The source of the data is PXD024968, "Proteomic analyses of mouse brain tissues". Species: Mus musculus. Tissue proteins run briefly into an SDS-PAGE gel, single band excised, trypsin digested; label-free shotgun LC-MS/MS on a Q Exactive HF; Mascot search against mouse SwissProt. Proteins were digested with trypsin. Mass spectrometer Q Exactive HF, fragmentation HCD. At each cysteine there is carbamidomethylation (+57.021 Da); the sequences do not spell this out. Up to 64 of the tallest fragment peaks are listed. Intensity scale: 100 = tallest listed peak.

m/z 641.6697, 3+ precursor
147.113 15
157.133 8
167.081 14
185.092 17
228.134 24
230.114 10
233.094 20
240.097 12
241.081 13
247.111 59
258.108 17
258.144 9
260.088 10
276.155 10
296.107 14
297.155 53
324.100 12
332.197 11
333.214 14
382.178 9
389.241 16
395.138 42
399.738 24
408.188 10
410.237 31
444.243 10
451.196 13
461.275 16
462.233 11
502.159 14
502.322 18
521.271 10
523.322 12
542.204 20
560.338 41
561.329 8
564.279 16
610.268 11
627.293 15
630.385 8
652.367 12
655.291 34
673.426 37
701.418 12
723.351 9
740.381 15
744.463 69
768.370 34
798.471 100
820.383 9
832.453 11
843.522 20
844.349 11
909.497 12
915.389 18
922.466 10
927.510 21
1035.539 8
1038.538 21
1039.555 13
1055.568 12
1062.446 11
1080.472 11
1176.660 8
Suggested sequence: EMSGDVKDAFVAIVQSVK
Assignment confidence: 90%
Also possible: -
Molecular formula: C84H139N21O28S
Theoretical neutral mass: 1921.9819 Da
Mass error: +2.8 ppm
Explained intensity: 29%
Species: Mus musculus
Residues the ladder does not order: E1-K7, D8-F10, S16-V17
Identified fragments: y1 (147.113); a2 (233.094); internal-SGD (260.088); y3 (333.214); y4-NH3 (444.243); y4 (461.275); internal-KDAF (462.233); b5-H2O (502.159); y5 (560.338); y6 (673.426); b14-NH3^2 (723.351); y7 (744.463); y8 (843.522); b8-H2O (844.349); b9-H2O (915.389); b10-H2O (1062.446); b10 (1080.472); y11 (1176.660)
Probably mixed in: CYAFLLVQEPAQIIEK, 3+, precursor 641.34. Ions: y2 (276.155); b2 (324.100); y3 (389.241); b3 (395.138); y4 (502.322); b4 (542.204); y5 (630.385); b5 (655.291); y6 (701.418); b6 (768.370); y7 (798.471); y8 (927.510); y9 (1055.568)